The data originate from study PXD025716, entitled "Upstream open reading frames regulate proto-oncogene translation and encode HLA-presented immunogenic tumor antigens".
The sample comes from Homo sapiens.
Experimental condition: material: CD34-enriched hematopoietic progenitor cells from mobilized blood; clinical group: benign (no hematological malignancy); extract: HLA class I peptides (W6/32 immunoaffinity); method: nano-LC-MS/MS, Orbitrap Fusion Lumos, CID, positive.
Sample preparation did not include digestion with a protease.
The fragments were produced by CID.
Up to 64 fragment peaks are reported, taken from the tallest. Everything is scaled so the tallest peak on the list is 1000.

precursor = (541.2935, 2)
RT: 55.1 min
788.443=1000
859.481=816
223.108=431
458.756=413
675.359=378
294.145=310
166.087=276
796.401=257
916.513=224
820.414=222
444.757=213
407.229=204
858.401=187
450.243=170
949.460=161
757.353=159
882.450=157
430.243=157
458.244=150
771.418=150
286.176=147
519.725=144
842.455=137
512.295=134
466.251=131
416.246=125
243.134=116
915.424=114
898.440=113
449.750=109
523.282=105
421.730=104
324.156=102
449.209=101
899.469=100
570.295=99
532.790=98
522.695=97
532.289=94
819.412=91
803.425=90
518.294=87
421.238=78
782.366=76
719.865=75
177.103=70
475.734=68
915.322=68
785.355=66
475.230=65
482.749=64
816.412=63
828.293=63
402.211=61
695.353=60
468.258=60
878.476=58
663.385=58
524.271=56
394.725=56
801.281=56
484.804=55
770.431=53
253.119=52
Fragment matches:
166.087: y1 +F
223.108: y2 +G
294.145: y3 +A
407.229: y4 +I
570.295: y5 +Y
512.295: b4
675.359: b5 +Y
788.443: b6 +I
394.725: b6 2+
859.481: b7 +A
430.243: b7 2+
458.756: b8 2+ +G
770.431: b6-H2O
771.418: b6-NH3
842.455: b7-NH3
421.238: b7-H2O 2+
421.730: b7-NH3 2+
899.469: b8-NH3
449.750: b8-H2O 2+
450.243: b8-NH3 2+
532.289: p-H2O 2+
532.790: p-H2O 2+ isotope
Sequence: QRNLYIAGF
Conf.: near certain
Next best: none found
Modified residues: none
Chemical formula: C50H76N14O13
Bonds covered: 5 of 8
Source protein: B-cell receptor-associated protein 31 (BCAP31, P51572)
Order taken from the database: Q1-L4